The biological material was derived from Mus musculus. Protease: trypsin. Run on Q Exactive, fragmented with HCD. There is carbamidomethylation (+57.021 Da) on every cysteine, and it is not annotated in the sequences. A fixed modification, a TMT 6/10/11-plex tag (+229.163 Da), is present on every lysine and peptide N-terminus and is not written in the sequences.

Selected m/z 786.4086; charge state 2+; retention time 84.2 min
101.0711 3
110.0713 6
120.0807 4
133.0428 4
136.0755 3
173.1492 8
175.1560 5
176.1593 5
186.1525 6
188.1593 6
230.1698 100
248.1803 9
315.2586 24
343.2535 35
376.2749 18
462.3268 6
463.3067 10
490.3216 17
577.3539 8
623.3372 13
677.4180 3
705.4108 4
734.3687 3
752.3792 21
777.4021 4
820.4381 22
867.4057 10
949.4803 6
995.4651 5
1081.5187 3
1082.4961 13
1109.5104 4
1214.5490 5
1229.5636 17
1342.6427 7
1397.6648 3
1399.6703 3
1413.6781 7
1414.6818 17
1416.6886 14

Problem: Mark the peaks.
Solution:
- imm(Q), 101.0711
- imm(F), 120.0807
- imm(C(cam)), 133.0428
- cleaved tag, 230.1698
- a1, 315.2586
- b1, 343.2535
- y1, 376.2749
- a2, 462.3268
- y2, 463.3067
- b2, 490.3216
- b3, 577.3539
- y3, 623.3372
- a4, 677.4180
- b4, 705.4108
- y4-H2O, 734.3687
- y4, 752.3792
- prec-H2O^2, 777.4021
- b5, 820.4381
- y5, 867.4057
- b6, 949.4803
- y6, 995.4651
- a7, 1081.5187
- y7, 1082.4961
- b7, 1109.5104
- y8, 1229.5636

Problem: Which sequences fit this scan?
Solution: LFSQDECSK, near certain, 99%

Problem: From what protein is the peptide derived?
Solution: RNA demethylase ALKBH5 (Alkbh5, Q3TSG4), residues 95 to 103.

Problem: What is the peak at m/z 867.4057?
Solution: The ion observed at m/z 867.4057 is y5. It represents the last 5 residues (DECSK), charge 1+.